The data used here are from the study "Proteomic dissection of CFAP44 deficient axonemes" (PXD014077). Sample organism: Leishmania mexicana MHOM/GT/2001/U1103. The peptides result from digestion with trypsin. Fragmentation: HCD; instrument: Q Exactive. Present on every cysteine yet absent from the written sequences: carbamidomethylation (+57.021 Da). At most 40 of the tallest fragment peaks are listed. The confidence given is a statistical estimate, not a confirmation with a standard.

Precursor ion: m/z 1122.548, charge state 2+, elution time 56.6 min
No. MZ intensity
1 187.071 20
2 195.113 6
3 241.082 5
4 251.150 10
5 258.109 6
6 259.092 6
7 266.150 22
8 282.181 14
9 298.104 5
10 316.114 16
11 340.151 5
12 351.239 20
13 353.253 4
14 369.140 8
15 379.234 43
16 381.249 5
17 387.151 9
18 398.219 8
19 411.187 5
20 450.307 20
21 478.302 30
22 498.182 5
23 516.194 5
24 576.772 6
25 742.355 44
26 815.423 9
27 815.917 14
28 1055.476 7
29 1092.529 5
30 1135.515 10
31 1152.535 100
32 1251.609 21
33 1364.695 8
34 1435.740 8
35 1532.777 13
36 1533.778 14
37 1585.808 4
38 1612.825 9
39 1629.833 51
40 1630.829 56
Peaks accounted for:
742.355,y6
1055.476,y9
1152.535,y10
576.772,y10++
1251.609,y11
1364.695,y12
1435.740,y13
1532.777,y14
1629.833,y15
815.423,y15++
258.109,b3
387.151,b4
516.194,b5
1135.515,y10-NH3
1612.825,y15-NH3
369.140,b4-H2O
498.182,b5-H2O
187.071,internal-GE
195.113,internal-PP
241.082,internal-EE-H2O
259.092,internal-EE
266.150,internal-PPA
282.181,internal-PAI
298.104,internal-GEE-H2O
316.114,internal-GEE
379.234,internal-PPAI
381.249,internal-PAIV
411.187,internal-PPTD
478.302,internal-PPAIV
815.917,y15++ isotope
1533.778,y14 isotope
1630.829,y15 isotope
Possible sequences: {"EAGEEVPPAIVPPTDAYTTMR": "near certain, 99%"}
PTMs: none
Chemical formula: C98H154N24O34S
Monoisotopic mass: 2243.0780 Da
Matched intensity: 88%
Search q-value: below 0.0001
Species: Leishmania mexicana
Precursor neutral mass: 2243.081 Da